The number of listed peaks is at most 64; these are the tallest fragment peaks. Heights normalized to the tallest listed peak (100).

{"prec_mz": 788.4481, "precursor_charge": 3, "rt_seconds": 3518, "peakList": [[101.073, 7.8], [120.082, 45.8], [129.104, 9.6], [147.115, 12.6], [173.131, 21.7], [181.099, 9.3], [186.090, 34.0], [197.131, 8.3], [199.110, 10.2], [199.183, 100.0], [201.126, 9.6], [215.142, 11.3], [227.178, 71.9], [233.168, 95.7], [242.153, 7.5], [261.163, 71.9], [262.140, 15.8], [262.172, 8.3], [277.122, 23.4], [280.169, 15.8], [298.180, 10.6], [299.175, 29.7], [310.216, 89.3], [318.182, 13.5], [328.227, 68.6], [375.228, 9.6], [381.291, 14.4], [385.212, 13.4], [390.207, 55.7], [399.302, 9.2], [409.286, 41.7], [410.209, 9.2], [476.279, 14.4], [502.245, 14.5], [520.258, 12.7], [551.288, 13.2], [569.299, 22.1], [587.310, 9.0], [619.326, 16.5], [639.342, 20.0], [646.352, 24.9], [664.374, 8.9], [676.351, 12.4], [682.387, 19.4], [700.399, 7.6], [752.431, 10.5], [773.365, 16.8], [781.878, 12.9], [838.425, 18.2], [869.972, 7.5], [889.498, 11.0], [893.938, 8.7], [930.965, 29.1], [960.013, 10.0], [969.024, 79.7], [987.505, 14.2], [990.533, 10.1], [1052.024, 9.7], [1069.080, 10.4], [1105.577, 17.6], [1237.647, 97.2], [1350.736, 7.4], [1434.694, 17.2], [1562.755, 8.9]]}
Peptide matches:
1. LITVPTVSTTIPHDVLGVW[Oxidation]GGGK - 0.90
Modifications: oxidation on W19
Formula: C108H175N27O32
Calculated mass: 2362.2896 Da
Precursor error: +13.9 ppm
Bonds covered: 11 of 22
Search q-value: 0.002
Source protein: Small ribosomal subunit protein uS5 (rpsE, A0AB35FZU4)
Order taken from the database: P5-T6, V7-T10, P12-L16
Assignments: 199.18 = a2+ | 1237.65 = y12+ | 310.22 = b3-H2O+ | 969.02 = y19++ | 227.18 = b2+ | 328.23 = b3+ | 409.29 = b4-H2O+ | 173.13 = internal TV-CO | 619.33 = y6+ | 280.17 = internal TVP-H2O | 318.18 = y4+ | 385.21 = internal PTVS | 520.26 = y5+ | 147.12 = y1+ | 676.35 = y7+ | 215.14 = internal IT | 298.18 = internal TVP | 1069.08 = y21++ | 199.11 = internal PT | 960.01 = y19-H2O++ | 201.13 = internal TV | 129.10 = y1-H2O+ | 181.10 = internal PT-H2O | 587.31 = internal PTVSTT | 197.13 = internal VP | 869.97 = y17++ | 1350.74 = y13+

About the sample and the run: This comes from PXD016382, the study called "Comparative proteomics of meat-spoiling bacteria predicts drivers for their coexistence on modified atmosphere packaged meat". Sample details: material: bacterial cells; medium: meat simulation medium; time: exponential growth phase. Digestion enzyme: trypsin. Run on Q Exactive HF-X, fragmented with HCD.